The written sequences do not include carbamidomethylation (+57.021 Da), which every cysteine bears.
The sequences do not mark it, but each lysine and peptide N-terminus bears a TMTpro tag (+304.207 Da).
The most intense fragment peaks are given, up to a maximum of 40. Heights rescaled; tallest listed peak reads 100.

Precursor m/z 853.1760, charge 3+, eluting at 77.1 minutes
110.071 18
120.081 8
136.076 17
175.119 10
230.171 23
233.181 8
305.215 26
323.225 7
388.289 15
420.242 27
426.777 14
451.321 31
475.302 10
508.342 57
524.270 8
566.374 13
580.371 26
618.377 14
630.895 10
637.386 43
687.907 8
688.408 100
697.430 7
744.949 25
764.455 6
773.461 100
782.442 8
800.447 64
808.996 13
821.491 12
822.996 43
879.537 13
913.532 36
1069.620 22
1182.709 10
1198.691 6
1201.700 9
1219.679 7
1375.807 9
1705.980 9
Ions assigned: 136.076 (Y immonium), 305.215 (tag ion), 420.242 (b1), 426.777 (b2²⁺), 451.321 (y1), 475.302 (b3²⁺), 508.342 (y2), 524.270 (internal PPLTD), 580.371 (b5²⁺), 630.895 (b6²⁺), 637.386 (y3), 688.408 (b7²⁺), 744.949 (b8²⁺), 764.455 (b9-H2O²⁺), 773.461 (b9²⁺), 782.442 (y4-H2O), 800.447 (y4), 822.996 (b10²⁺), 879.537 (b11²⁺), 913.532 (y5), 1069.620 (y7), 1182.709 (y8), 1375.807 (b7), 1705.980 (y13)
Top candidate: DKPPLTDIGVLYEGK
Est. probability: 99%
Modified residues: only the fixed ones; Theoretical neutral mass: 2556.4985 Da; Error: +3.0 ppm; Protein's organism: Homo sapiens; Residues the ladder does not order: P4-L5

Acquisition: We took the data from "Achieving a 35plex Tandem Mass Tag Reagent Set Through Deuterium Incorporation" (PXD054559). Sample organism: Homo sapiens. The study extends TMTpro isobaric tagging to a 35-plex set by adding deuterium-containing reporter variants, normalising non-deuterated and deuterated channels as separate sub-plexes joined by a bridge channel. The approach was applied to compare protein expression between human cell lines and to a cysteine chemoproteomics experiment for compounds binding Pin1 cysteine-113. Conditions of this sample: material: cells. The proteins underwent trypsin digestion. Which fragmentation method? HCD.